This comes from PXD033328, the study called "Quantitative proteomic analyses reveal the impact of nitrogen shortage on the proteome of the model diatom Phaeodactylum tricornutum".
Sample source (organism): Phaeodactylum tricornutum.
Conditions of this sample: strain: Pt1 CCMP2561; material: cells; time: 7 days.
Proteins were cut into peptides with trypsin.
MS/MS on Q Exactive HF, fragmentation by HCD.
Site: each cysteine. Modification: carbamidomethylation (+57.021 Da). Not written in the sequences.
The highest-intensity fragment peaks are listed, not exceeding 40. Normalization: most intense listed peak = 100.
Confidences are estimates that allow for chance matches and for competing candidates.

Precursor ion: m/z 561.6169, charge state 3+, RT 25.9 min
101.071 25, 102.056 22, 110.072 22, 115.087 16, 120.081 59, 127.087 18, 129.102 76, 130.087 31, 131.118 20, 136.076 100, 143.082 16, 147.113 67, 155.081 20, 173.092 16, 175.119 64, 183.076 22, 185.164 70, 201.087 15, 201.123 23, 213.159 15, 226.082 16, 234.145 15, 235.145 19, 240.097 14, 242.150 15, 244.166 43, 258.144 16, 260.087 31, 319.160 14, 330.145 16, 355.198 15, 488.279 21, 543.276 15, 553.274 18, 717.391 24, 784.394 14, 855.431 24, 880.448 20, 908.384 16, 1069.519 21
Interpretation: IQSGDIDVANESHGIK (90%)
Formula: C70H115N21O27
Calculated monoisotopic mass: 1681.8271 Da
Explained intensity: 29%
Protein: Uncharacterized protein (Rab2, B7G5M5)
Organism: Phaeodactylum tricornutum
Order taken from the database: I1-Q2, S3-I6, D7-V8, N10-I15
Matched peaks:
101.071 imm Q
102.056 imm E
110.072 imm H
129.102 y1-H2O
130.087 y1-NH3
147.113 y1
242.150 b2
784.394 y7
855.431 y8
1069.519 y10